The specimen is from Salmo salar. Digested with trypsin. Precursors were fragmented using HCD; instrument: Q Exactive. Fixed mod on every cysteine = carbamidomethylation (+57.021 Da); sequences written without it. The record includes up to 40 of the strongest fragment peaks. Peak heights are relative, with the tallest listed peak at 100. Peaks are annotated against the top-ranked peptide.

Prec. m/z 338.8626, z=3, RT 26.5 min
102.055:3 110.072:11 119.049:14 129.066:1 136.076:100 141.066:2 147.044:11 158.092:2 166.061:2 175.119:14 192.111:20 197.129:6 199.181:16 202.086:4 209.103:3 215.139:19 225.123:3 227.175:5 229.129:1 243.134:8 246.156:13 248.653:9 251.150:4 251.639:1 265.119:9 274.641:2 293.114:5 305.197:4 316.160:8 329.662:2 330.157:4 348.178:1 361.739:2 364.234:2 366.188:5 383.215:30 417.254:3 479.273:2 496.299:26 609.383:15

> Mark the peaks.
{"175.119": "y(1)", "246.156": "y(2)", "383.215": "y(3)", "192.111": "y(3)²⁺", "496.299": "y(4)", "248.653": "y(4)²⁺", "609.383": "y(5)", "305.197": "y(5)²⁺", "361.739": "y(6)²⁺", "293.114": "b(2)", "158.092": "y(1)-NH3", "229.129": "y(2)-NH3", "366.188": "y(3)-NH3", "479.273": "y(4)-NH3", "417.254": "y(7)-H2O²⁺", "265.119": "a(2)", "199.181": "internal-LL-CO", "209.103": "internal-HA", "215.139": "internal-EL-CO", "225.123": "internal-EL-H2O", "227.175": "internal-LL", "243.134": "internal-EL", "251.150": "internal-IH", "364.234": "internal-LIH", "102.055": "imm. E", "110.072": "imm. H", "136.076": "imm. Y"}

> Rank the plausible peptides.
YELLIHAR
Confidence: firm